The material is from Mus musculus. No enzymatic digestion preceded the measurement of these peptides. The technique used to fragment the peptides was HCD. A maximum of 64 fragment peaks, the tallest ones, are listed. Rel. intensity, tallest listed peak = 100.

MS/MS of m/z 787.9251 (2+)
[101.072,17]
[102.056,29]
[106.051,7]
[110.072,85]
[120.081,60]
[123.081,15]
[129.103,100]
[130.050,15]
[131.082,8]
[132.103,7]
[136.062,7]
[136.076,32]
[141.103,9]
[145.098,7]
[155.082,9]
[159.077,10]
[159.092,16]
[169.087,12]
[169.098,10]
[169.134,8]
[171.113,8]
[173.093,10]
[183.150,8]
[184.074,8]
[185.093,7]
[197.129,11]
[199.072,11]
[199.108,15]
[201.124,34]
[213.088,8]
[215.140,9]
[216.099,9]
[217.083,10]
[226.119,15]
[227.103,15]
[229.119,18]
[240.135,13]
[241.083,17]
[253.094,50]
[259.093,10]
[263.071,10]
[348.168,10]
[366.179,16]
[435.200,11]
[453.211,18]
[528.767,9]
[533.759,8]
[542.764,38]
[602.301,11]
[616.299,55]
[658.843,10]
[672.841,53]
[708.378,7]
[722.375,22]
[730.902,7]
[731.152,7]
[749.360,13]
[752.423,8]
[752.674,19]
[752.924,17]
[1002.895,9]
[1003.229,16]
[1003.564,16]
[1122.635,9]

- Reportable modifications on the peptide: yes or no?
  No, none to report.

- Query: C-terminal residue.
  That is leucine or isoleucine (L/I).

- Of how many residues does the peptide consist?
  Residue count: 14.

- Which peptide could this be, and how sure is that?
  HDISPQAPTHFLVI
ID confidence: almost certain, 99%

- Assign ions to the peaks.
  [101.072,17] [Imm-Q]
[102.056,29] [none]
[106.051,7] [none]
[110.072,85] [Imm-H]
[120.081,60] [Imm-F]
[123.081,15] [none]
[129.103,100] [none]
[130.050,15] [none]
[131.082,8] [none]
[132.103,7] [y1]
[136.062,7] [none]
[136.076,32] [none]
[141.103,9] [none]
[145.098,7] [none]
[155.082,9] [none]
[159.077,10] [none]
[159.092,16] [none]
[169.087,12] [none]
[169.098,10] [none]
[169.134,8] [none]
[171.113,8] [none]
[173.093,10] [none]
[183.150,8] [none]
[184.074,8] [none]
[185.093,7] [none]
[197.129,11] [none]
[199.072,11] [none]
[199.108,15] [none]
[201.124,34] [none]
[213.088,8] [none]
[215.140,9] [none]
[216.099,9] [none]
[217.083,10] [none]
[226.119,15] [none]
[227.103,15] [none]
[229.119,18] [none]
[240.135,13] [none]
[241.083,17] [none]
[253.094,50] [b2]
[259.093,10] [none]
[263.071,10] [none]
[348.168,10] [b3-H2O]
[366.179,16] [b3]
[435.200,11] [b4-H2O]
[453.211,18] [b4]
[528.767,9] [none]
[533.759,8] [b10-H2O++]
[542.764,38] [b10++]
[602.301,11] [none]
[616.299,55] [b11++]
[658.843,10] [none]
[672.841,53] [b12++]
[708.378,7] [none]
[722.375,22] [b13++]
[730.902,7] [none]
[731.152,7] [none]
[749.360,13] [b7]
[752.423,8] [none]
[752.674,19] [none]
[752.924,17] [none]
[1002.895,9] [none]
[1003.229,16] [none]
[1003.564,16] [none]
[1122.635,9] [y10]